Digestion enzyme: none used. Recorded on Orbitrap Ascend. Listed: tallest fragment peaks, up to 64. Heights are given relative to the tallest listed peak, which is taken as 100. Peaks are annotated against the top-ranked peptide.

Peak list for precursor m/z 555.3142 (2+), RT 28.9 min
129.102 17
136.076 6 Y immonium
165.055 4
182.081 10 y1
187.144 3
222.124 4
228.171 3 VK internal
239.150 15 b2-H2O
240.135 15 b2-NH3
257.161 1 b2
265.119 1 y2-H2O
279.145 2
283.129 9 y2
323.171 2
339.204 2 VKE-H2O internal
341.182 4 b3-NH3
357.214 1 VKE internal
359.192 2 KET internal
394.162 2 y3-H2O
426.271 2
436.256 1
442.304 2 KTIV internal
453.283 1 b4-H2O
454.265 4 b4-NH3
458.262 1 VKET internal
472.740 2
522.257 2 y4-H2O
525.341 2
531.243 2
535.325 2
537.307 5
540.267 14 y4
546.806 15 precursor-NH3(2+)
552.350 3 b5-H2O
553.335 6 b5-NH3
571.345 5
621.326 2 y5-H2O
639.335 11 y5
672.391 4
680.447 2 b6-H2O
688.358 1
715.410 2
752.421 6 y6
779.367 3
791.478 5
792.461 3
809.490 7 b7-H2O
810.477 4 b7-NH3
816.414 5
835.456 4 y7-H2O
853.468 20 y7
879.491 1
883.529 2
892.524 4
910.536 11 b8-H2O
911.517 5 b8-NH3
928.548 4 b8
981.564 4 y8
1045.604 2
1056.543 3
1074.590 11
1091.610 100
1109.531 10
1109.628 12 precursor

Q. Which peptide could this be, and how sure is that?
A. QKTIVKETY
Assignment confidence: 99%
Also possible: none found

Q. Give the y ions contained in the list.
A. y1, y2, y4, y5, y6, y7 and y8.

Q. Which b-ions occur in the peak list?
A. b2 and b8.

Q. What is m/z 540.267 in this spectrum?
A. The ion observed at m/z 540.267 is y4. It represents the last 4 residues (KETY), charge 1+.

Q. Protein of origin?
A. Exocyst complex component 7 (EXOC7, Q9UPT5), residues 688 to 696.